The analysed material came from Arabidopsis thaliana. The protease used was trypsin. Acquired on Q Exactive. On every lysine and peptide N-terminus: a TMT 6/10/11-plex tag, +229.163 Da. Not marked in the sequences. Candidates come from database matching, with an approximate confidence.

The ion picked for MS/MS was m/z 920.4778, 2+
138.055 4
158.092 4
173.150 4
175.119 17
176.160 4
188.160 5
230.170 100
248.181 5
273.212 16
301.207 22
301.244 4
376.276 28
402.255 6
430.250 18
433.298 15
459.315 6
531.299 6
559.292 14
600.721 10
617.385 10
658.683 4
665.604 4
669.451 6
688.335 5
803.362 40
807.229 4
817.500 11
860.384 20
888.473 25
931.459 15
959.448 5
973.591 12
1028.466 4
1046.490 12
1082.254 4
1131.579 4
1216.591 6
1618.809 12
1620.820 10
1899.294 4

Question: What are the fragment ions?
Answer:
- y1+, 376.276
- b1+, 301.207
- b2+, 430.250
- b3+, 559.292
- b4+, 688.335
- b5+, 803.362
- b6+, 860.384
- b7+, 959.448
- b8+, 1046.490
- b10+, 1216.591
- y2-CH4SO+, 459.315
- y4-CH4SO+, 617.385
- y6-CH4SO+, 817.500
- y8-CH4SO+, 973.591
- b8-H2O+, 1028.466
- a1+, 273.212
- a2+, 402.255
- a3+, 531.299
- a7+, 931.459
- prec-CH4SO++, 888.473
- cleaved tag, 230.170

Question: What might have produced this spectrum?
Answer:
1) AEEEDGVSLGTM[Oxidation]K (firm)

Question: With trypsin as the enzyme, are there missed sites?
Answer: It has none.

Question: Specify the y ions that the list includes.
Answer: y1.

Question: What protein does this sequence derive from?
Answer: Uncharacterized protein At2g36145 (At2g36145, Q67XT7), residues 65 to 77; the same sequence is also encoded elsewhere (other genes: 1).